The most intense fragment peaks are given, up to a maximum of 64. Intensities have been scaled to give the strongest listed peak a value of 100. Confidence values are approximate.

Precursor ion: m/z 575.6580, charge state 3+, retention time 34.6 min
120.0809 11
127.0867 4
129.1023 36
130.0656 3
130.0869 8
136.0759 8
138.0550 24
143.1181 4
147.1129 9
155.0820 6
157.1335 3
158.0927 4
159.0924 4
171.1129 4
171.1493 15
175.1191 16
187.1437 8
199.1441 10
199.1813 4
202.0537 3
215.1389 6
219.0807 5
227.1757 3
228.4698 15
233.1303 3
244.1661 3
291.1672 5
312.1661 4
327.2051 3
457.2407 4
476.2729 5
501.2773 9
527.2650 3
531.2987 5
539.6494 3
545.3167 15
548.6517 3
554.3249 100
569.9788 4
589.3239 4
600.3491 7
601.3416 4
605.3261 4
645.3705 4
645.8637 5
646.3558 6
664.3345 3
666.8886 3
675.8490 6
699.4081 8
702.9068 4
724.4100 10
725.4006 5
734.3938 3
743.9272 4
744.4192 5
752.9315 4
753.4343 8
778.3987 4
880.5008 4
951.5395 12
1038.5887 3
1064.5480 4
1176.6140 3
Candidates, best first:
1) M[Oxidation]LNRRPEIVVATPGR, strong
Modified residues: oxidation on M1 | Elemental formula: C73H129N25O21S | Error: +0.4 ppm | Bond coverage: 6 of 14 | Protein match: ATP-dependent RNA helicase DDX24 (DDX24, Q9GZR7) | Protein positions: 433-447 | Species: Homo sapiens | Observed mass: 1723.952 Da
Ions assigned:
m/z 175.1191: y(1)
m/z 501.2773: y(5)
m/z 600.3491: y(6)
m/z 699.4081: y(7)
m/z 1038.5887: y(10)
m/z 457.2407: b(7)++
m/z 158.0927: y(1)-NH3
m/z 312.1661: y(3)-NH3
m/z 666.8886: y(12)-H2O++
m/z 724.4100: y(13)-NH3++
m/z 233.1303: a(2)
m/z 554.3249: precursor-CH4SO+++
m/z 569.9788: precursor-NH3+++

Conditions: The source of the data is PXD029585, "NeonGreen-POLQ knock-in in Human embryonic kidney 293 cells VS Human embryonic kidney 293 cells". Sample from Homo sapiens. Experimental condition: strain: HEK-293T; material: nuclear extract; extract: mNeonGreen-Trap immunoprecipitation. Digestion: trypsin. Data were collected with HCD fragmentation on Orbitrap Exploris 480.